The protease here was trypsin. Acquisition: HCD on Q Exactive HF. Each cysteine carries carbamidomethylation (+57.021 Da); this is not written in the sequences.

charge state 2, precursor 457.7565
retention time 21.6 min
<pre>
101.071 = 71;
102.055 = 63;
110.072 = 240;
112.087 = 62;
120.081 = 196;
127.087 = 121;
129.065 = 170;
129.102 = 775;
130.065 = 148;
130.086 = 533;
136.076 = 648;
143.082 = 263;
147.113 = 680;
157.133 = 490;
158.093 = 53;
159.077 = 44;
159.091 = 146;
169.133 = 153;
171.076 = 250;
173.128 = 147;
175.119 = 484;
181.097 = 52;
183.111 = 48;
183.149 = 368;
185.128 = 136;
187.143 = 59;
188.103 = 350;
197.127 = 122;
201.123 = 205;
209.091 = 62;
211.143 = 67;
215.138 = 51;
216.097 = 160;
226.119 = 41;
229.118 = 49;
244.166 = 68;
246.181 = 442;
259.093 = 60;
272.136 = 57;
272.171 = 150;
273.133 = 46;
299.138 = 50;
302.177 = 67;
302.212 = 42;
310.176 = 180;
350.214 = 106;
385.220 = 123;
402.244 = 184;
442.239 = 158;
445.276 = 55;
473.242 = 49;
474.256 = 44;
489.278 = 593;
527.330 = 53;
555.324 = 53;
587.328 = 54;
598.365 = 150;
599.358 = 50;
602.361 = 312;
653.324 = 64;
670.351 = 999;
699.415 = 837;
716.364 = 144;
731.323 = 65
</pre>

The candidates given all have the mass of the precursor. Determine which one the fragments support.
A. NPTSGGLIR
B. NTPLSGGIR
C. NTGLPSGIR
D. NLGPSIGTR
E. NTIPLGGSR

Answer: B

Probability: 0.99
Fragment annotation:
ion	m/z
R-NH3 immonium	112.087
y1-NH3	158.093
y1	175.119
a2	188.103
b2	216.097
y7++	350.214
y4-NH3	385.220
y4	402.244
y5	489.278
y6	602.361
y7	699.415